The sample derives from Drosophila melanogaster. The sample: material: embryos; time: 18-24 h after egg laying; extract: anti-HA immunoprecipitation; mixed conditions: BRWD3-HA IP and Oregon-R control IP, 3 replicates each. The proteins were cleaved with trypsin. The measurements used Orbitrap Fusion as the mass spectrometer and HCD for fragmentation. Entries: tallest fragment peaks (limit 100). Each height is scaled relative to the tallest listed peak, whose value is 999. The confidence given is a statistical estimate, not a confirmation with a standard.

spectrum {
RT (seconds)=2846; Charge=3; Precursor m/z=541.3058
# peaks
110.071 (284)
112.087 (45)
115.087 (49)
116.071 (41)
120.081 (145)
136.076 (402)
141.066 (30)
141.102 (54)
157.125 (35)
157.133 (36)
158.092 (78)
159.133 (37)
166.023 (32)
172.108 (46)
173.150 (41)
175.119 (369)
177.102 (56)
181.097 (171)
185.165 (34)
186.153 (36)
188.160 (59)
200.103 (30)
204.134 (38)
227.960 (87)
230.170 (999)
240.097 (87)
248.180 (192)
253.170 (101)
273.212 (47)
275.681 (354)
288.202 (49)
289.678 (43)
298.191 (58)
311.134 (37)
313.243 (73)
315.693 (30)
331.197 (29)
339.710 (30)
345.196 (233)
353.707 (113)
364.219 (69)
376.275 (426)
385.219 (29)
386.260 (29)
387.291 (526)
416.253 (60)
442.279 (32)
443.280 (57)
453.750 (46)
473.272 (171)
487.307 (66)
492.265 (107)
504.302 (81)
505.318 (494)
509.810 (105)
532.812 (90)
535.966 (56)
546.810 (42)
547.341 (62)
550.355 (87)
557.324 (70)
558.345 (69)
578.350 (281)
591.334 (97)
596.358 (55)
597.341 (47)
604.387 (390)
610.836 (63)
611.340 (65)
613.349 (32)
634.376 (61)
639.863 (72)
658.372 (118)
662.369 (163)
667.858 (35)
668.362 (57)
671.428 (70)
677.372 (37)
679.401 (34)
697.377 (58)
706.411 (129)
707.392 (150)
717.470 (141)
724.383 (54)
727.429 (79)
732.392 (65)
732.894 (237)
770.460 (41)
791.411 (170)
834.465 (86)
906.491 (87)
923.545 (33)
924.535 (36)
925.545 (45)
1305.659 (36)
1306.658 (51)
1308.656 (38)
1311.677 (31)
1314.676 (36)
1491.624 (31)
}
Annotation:
- y1 +R, 175.119
- y2 +I, 288.202
- y5 +FQN, 677.372
- y6 +N, 791.411
- b1 +(tmt)-D, 345.196
- b3^2+ +K(tmt)E, 416.253
- b4^2+ +N, 473.272
- b5^2+ +F, 546.810
- b6^2+ +Q, 610.836
- b7^2+ +N, 667.858
- y1-NH3, 158.092
- y3-NH3, 385.219
- imm. R-NH3, 112.087
- imm. F, 120.081
- intact tag, 230.170
- b6^2+ isotope, 611.340
- b7^2+ isotope, 668.362
Best hit: (tmt)-DK(tmt)ENFQNIR [fairly high, 90%]
Mass error: -2.1 ppm
Matched intensity: 25%
From protein: Sodium/potassium-transporting ATPase subunit beta-1 (nrv1, Q24046)
Organism: Drosophila melanogaster
Order taken from the database: K2-E3